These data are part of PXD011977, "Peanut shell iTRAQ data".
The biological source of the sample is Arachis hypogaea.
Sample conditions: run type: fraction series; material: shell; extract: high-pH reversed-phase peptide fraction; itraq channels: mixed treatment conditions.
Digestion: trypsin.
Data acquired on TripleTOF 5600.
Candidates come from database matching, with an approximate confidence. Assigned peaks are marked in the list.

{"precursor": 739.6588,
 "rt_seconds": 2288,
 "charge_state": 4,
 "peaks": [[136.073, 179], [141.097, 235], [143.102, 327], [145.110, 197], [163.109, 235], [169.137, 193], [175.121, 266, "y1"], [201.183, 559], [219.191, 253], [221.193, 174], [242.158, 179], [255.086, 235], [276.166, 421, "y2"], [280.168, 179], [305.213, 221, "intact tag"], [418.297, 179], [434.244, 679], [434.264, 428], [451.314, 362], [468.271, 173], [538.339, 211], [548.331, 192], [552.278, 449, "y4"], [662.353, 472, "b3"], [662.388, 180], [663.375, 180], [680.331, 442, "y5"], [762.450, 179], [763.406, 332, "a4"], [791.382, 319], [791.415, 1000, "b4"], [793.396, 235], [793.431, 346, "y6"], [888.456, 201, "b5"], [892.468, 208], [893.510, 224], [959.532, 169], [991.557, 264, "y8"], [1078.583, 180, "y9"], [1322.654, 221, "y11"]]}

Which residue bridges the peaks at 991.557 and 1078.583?
That is a gap of 87.026, so it matches serine (S) (residue mass 87.032).

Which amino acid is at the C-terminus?
Arginine (R).

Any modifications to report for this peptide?
Yes. Modification(s): an iTRAQ 8-plex tag on the N-terminus and an iTRAQ 8-plex tag on K9.

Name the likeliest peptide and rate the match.
[+304.2054]-ELDEPVTLK[+304.2054]DESVVLQFETR
Conf.: secure, 99%
Alternatives: none

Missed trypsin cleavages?
The count is 1, after K9.

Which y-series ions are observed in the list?
y1, y2, y4, y5, y6, y8, y9 and y11.